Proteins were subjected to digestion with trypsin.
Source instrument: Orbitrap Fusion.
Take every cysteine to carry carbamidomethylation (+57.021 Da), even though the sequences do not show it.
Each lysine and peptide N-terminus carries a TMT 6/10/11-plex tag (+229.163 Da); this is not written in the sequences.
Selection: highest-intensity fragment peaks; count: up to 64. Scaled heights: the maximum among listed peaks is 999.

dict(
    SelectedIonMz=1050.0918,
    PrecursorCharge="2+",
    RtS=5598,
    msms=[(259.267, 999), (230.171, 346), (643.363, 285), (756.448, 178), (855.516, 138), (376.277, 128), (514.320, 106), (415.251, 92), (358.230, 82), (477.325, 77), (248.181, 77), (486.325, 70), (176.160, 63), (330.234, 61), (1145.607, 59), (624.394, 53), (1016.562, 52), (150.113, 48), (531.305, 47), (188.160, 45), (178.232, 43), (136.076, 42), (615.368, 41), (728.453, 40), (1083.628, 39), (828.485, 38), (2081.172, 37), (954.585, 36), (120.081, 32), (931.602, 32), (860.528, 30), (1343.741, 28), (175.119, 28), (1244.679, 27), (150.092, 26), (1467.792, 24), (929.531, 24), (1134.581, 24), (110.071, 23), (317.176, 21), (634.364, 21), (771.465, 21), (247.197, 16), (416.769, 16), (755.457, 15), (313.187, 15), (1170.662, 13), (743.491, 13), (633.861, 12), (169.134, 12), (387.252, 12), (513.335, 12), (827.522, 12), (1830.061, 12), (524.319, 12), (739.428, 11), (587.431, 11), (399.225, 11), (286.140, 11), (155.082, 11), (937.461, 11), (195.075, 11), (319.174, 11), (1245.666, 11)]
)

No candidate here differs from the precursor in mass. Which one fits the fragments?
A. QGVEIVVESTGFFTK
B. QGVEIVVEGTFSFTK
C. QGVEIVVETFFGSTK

Select A (QGVEIVVESTGFFTK). A count of matched b and y ions gives 19 for A, 15 for B and 14 for C.

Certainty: 99%
Matched peaks:
120.08 immonium F
230.17 whole tag
286.14 int(GVE)
330.23 a1
358.23 b1
376.28 y1
387.25 a2
399.23 int(GVEI)
415.25 b2
477.33 y2
486.33 a3
514.32 b3
615.37 a4
624.39 y3
643.36 b4
728.45 a5
739.43 b5-NH3
756.45 b5
771.47 y4
827.52 a6
828.49 y5
855.52 b6
929.53 y6
954.59 b7
1016.56 y7
1083.63 b8
1145.61 y8
1170.66 b9
1244.68 y9
1343.74 y10